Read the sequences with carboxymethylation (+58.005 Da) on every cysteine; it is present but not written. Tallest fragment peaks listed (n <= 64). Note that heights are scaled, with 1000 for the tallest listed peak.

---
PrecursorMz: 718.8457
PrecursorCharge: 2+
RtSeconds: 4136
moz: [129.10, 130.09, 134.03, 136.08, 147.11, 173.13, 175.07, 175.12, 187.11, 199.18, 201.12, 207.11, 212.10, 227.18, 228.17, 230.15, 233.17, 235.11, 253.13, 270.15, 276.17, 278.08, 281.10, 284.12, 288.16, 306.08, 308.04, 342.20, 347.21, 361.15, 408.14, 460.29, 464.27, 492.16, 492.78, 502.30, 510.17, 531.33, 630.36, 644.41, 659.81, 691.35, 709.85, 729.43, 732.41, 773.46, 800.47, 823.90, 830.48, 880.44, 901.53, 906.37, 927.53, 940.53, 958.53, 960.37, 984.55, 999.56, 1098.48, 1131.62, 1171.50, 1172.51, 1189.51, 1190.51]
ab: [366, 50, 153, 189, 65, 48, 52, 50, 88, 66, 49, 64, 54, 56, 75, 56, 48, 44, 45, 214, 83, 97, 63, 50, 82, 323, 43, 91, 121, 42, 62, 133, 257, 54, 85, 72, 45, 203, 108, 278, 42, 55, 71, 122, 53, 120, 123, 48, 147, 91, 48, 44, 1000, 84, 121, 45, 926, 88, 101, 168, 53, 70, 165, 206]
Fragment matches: 175.12 -> y1 +R | 276.17 -> y2 +T | 347.21 -> y3 +A | 460.29 -> y4 +L | 531.33 -> y5 +A | 644.41 -> y6 +L | 773.46 -> y7 +E | 830.48 -> y8 +G | 927.53 -> y9 +P | 464.27 -> y9^2 | 984.55 -> y10 +G | 492.78 -> y10^2 | 1131.62 -> y11 +F | 306.08 -> b3 +SGC | 510.17 -> b5 +FG | 906.37 -> b9 | 492.16 -> b5-H2O | 278.08 -> a3 | 709.85 -> parent-H2O^2 | 212.10 -> int(GPG) | 284.12 -> int(PGE)
ID: SGCFGPGELALATR
Conf.: 99%
Chemical formula: C61H97N17O21S
Theoretical neutral mass: 1435.6766 Da
Intensity explained: 53%
Protein match: Tumor necrosis factor alpha-induced protein 8-like protein 2 (Tnfaip8l2, Q9D8Y7)
Species: Mus musculus
Precursor neutral mass: 1435.677 Da
Order not shown by the fragments: S1-C3

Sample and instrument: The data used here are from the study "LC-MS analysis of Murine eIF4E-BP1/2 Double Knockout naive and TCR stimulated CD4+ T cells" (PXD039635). The biological source of the sample is Mus musculus. Recorded for this sample: material: CD4+ T cells. Enzyme used for proteolysis: trypsin. Instrument: Orbitrap Fusion.